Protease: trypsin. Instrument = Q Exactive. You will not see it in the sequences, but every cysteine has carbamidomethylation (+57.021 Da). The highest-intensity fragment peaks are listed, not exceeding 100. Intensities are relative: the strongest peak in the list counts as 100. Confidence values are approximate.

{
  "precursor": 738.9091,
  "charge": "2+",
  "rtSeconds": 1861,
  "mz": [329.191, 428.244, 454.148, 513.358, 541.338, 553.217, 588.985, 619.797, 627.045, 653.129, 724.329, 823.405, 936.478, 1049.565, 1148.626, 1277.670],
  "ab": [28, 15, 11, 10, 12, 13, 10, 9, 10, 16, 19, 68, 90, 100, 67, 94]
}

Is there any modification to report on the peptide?
No, nothing to report.

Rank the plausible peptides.
AKEVLIVDEFTGR 99%

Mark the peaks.
b4 = 428.244; b5 = 541.338; y6 = 724.329; y7 = 823.405; y8 = 936.478; y9 = 1049.565; y10 = 1148.626; y11 = 1277.670